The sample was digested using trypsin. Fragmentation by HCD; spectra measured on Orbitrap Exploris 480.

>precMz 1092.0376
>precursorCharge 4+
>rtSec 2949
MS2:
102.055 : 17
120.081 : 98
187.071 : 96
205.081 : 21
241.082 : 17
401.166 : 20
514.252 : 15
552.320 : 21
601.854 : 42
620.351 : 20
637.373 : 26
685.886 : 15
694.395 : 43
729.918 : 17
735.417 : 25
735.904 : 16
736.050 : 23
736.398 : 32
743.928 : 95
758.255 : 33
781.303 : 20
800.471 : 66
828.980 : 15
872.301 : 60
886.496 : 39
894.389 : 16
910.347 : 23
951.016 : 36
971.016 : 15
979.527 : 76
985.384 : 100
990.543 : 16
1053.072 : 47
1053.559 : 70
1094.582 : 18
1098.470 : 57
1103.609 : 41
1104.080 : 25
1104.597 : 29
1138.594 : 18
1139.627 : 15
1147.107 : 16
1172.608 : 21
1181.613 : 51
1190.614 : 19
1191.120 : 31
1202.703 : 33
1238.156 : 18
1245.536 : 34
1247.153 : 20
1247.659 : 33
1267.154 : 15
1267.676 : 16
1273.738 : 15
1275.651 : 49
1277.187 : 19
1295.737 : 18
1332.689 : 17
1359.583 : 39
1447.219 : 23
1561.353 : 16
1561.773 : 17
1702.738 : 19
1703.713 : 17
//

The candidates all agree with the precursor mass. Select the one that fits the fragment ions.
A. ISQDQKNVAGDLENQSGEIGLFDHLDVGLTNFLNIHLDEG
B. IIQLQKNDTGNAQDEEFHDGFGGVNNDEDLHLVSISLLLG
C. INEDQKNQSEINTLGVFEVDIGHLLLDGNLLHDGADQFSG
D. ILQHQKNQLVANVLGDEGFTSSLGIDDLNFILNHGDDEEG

Chosen: D (ILQHQKNQLVANVLGDEGFTSSLGIDDLNFILNHGDDEEG). Matching b and y ions: 1 for A, 0 for B, 1 for C and 26 for D.

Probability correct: 99%
Explained peaks:
985.384  y9
120.081  F immonium
187.071  y2-H2O
743.928  b13++
979.527  b18++
800.471  b14++
872.301  y8
1098.470  y10
1181.613  b22-H2O++
1053.072  b19++
694.395  b12++
601.854  b10++
886.496  b16++
1359.583  y12
951.016  b17++
1245.536  y11
1247.659  b23++ iso1
1202.703  b10
758.255  y7
1191.120  b22++ iso1
637.373  b11++
735.417  b13-NH3++
736.050  b20+++
205.081  y2
552.320  b9++
1247.153  b23++
401.166  int(GIDD)
620.351  b5
1190.614  b22++
1138.594  b21-NH3++
1094.582  b20-H2O++
1238.156  b23-H2O++
102.055  E immonium
990.543  b8
1147.107  b21++
685.886  b12-NH3++
1267.154  b24-NH3++
1273.738  b11
828.980  b15++
971.016  b18-NH3++